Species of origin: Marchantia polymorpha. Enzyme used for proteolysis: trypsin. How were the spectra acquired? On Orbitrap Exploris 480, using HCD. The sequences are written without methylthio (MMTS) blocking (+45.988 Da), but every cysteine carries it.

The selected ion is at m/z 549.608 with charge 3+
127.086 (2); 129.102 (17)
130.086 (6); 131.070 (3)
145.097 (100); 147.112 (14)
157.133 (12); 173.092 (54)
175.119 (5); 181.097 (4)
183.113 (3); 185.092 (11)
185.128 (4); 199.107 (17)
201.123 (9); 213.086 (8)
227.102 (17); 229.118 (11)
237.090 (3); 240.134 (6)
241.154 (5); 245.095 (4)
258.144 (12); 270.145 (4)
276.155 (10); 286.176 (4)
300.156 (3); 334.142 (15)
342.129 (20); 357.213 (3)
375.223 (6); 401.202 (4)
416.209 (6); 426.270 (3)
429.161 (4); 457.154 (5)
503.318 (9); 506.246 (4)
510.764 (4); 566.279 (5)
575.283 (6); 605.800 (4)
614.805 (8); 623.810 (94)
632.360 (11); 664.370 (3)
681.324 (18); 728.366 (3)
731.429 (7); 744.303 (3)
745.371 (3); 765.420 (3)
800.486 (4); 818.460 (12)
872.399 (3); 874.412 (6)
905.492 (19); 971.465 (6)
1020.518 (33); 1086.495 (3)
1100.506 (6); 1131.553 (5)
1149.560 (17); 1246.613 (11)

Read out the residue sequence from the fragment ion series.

In neutral form, the 3+ precursor at m/z 549.608 has a mass of 1645.802 Da.

y series read C-terminus first; origin at water plus a proton (19.018):
y1 147.112: +128.094 = K
y2 276.155: +129.043 = E
y3 375.223: +99.068 = V
y4 503.318: +128.095 = K
y5 632.360: +129.042 = E
y6 731.429: +99.069 = V
y7 818.460: +87.031 = S
y8 905.492: +87.032 = S
y9 1020.518: +115.026 = D
y10 1149.560: +129.042 = E
y11 1246.613: +97.053 = P
What is left from the last y ion to MH+: 400.20 = a stretch of undetermined residues

b ladder as read from the N-terminus, with a proton (1.007) as the base:
b2 173.092: +172.085 = tentatively A + T, order unknown
b3 286.176: +113.084 = L/I
b4 401.202: +115.026 = D

Partial sequence: <172.085>LDPEDSSVEKVEK. I and L are not distinguished.

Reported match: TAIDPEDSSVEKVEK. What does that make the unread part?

172.085 = TA (calculated 172.085)
The whole peptide comes to 1645.805 Da, against 1645.802 measured.

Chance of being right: 99%
Peak assignments: 129.10 -> y1-H2O, 130.09 -> y1-NH3, 145.10 -> a2, 147.11 -> y1, 157.13 -> internal-AI-CO, 173.09 -> b2, 185.09 -> internal-DP-CO, 185.13 -> internal-AI, 199.11 -> internal-PE-CO, 201.12 -> internal-ID-CO, 213.09 -> internal-DP, 227.10 -> internal-PE, 229.12 -> internal-ID, 258.14 -> y2-H2O, 276.16 -> y2, 286.18 -> b3, 300.16 -> internal-AID, 342.13 -> internal-DPE, 357.21 -> y3-H2O, 375.22 -> y3, 401.20 -> b4, 429.16 -> internal-PEDS, 457.15 -> internal-DPED, 503.32 -> y4, 510.76 -> y9(2+), 566.28 -> y10-H2O(2+), 575.28 -> y10(2+), 614.81 -> y11-H2O(2+), 623.81 -> y11(2+), 632.36 -> y5, 681.32 -> y12(2+), 731.43 -> y6, 818.46 -> y7, 905.49 -> y8, 1020.52 -> y9, 1131.55 -> y10-H2O, 1149.56 -> y10, 1246.61 -> y11